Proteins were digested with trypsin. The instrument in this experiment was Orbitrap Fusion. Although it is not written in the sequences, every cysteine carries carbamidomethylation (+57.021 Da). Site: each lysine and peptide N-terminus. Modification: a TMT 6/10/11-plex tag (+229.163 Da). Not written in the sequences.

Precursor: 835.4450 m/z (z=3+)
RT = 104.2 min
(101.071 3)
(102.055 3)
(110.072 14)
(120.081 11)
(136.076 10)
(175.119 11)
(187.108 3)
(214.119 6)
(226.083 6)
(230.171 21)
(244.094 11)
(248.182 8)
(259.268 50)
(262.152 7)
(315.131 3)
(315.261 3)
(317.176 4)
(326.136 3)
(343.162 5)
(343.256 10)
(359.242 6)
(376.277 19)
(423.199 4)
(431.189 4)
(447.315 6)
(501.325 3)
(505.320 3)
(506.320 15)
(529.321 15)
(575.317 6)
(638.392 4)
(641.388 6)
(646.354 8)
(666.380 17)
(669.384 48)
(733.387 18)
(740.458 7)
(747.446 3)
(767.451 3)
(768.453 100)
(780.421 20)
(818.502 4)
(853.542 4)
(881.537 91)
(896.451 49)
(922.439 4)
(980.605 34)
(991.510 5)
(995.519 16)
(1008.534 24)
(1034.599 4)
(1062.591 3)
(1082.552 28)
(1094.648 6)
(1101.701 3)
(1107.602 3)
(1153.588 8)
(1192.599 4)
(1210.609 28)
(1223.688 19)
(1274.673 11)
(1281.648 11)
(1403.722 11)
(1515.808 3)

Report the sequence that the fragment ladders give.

Precursor at m/z 835.4450 and 3+, hence neutral mass 2503.313 Da.

y ladder, read from the C-terminal end, beginning with water plus a proton (19.018):
y1 175.119: +156.101 = R
y3 359.242: +184.123 = maybe A + L/I; order not shown
y5 575.317: +216.075 = maybe D + T, or E + S; order not shown
y6 646.354: +71.037 = A
y7 733.387: +87.033 = S
y8 896.451: +163.064 = Y
y9 995.519: +99.068 = V
y10 1082.552: +87.033 = S
y11 1153.588: +71.036 = A
y12 1210.609: +57.021 = G
y13 1281.648: +71.039 = A
Going from the last y ion to the whole peptide (MH+): 1222.67 = unidentified residues

The b series goes from the N-terminus, and its starting value is a proton (1.007):
b1 343.256: +342.249 = L/I with the terminal +229.16
b2 506.320: +163.064 = Y
b3 669.384: +163.064 = Y
b4 768.453: +99.069 = V
b5 881.537: +113.084 = L/I
b6 980.605: +99.068 = V
b7 1094.648: +114.043 = N
b8 1223.688: +129.040 = E

The steps fix LYYVLVNEAGASVYSA{216.075}{184.123}R, where a mass stands for residues that they leave open. L = Leu or Ile.

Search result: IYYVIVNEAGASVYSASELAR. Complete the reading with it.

216.075 = SE (calculated 216.075)
184.123 = LA (calculated 184.121)
Whole peptide: calculated 2503.316 Da, measured 2503.313.

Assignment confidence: very strong
Identified fragments:
ion	m/z
E immonium	102.06
Y immonium	136.08
y1	175.12
internal SV	187.11
internal VN	214.12
internal NE-H2O	226.08
intact tag	230.17
internal NE	244.09
internal NEA	315.13
a1	315.26
internal VNE	343.16
b1	343.26
y3	359.24
b2	506.32
y5	575.32
a3	641.39
y6	646.35
b3	669.38
y7	733.39
a4	740.46
b4	768.45
a5	853.54
b5	881.54
y8	896.45
b6	980.61
y9	995.52
y10	1082.55
b7	1094.65
y11	1153.59
y12-H2O	1192.60
y12	1210.61
b8	1223.69
y13	1281.65